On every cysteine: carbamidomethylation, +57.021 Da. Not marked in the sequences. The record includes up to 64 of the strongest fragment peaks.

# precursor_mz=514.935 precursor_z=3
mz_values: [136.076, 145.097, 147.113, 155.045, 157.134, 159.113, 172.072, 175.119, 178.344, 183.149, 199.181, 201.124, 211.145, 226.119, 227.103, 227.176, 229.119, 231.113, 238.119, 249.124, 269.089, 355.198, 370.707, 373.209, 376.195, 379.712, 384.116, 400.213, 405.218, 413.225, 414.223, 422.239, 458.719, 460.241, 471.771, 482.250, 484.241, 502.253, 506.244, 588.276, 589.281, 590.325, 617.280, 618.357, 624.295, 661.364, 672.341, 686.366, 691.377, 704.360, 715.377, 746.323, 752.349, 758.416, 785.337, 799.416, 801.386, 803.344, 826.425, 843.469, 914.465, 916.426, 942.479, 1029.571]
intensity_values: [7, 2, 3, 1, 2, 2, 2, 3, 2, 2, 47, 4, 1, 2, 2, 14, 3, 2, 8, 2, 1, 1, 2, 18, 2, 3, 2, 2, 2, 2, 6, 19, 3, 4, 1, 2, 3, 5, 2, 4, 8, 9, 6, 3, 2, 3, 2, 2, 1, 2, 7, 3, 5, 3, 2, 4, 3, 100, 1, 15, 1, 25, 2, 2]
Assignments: 175.12 y1 +R | 618.36 y5 | 843.47 y7 +PQ | 422.24 y7 2+ | 471.77 y8 2+ +V | 1029.57 y9 +S | 686.37 y13 2+ | 172.07 b2 +GN | 155.05 b2-NH3 | 269.09 b4-NH3 | 384.12 b5-NH3
Top candidate: GNGGDISVPQTDVKR (0.90)
Intensity explained: 13%
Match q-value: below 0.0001
Species: Arabidopsis thaliana
Observed mass: 1541.783 Da
Probable co-eluting peptide: LLGEDEPEK [z=2] - 147.11 y1 | 227.18 b2 | 373.21 y3 | 502.25 y4 | 617.28 y5 | 746.32 y6 | 803.34 y7 | 916.43 y8

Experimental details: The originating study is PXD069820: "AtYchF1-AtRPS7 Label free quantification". Taxon: Arabidopsis thaliana. Label-free proteomics of Arabidopsis seedlings overexpressing AtYchF1 or AtRPS7 in their respective knockdown mutant backgrounds. Lines expressing interaction-deficient mutant forms are included to assess the functional significance of the YchF1–RPS7 interaction, with Columbia wild type as a control. The sample: material: whole seedlings; time: 11 days old. Enzyme: trypsin. MS2 spectra: HCD, acquired on Orbitrap Fusion Lumos.